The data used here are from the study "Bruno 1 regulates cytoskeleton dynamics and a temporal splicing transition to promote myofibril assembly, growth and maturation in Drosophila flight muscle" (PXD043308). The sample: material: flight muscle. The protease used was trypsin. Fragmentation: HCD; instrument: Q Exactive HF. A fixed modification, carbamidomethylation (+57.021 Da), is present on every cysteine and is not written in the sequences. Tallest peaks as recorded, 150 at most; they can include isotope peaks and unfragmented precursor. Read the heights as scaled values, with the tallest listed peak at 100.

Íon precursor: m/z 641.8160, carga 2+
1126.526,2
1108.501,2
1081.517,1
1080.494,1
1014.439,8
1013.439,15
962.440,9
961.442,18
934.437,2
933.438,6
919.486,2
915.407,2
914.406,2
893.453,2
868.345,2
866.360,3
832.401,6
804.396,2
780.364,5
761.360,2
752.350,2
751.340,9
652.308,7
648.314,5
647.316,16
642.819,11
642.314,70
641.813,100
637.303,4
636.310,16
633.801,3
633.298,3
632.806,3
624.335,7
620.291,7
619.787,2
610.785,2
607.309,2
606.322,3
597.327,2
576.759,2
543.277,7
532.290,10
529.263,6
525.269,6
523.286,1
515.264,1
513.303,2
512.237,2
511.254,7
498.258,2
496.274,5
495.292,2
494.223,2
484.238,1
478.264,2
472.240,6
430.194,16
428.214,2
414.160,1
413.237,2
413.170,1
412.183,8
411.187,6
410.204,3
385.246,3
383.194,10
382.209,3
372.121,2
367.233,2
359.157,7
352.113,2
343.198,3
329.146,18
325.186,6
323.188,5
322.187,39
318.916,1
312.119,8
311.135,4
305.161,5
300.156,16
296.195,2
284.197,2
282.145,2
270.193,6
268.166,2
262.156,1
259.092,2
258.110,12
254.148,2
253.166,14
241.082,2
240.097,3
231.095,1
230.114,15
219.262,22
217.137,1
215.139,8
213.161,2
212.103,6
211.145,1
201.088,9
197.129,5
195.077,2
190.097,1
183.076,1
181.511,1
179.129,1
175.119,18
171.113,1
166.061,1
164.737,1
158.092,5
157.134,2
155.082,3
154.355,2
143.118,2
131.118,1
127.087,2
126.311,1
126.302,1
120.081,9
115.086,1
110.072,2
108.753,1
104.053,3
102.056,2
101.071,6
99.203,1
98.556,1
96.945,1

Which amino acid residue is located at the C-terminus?
Arginine (R).

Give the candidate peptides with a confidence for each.
LRFDDNAEFR [near certain]

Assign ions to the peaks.
precursor(2+): 641.81
precursor(2+) M+1: 642.31
y2: 322.19
b8: 961.44
y1: 175.12
b5: 647.32
y5: 636.31
y8: 1013.44
b2-17: 253.17
precursor(2+) M+2: 642.82
b4: 532.29
b8 M+1: 962.44
y6: 751.34
immonium F: 120.08
y8 M+1: 1014.44
b2: 270.19
b7: 832.40
y1-17: 158.09
y2 M+1: 323.19
b5 M+1: 648.31
y2-17: 305.16
precursor-17(2+) M+1: 633.80
precursor-17(2+): 633.30
precursor-18(2+): 632.81
y7: 866.36
y6 M+1: 752.35
b6: 761.36
b9: 1108.50
y9-17(2+): 576.76
immonium E: 102.06
b4-17: 515.26

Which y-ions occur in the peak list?
y1, y2, y5, y6, y7 and y8.

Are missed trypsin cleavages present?
Yes: after R2 (1 in all).

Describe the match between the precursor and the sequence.
The error is +5.6 ppm, given a calculated m/z of 641.8124.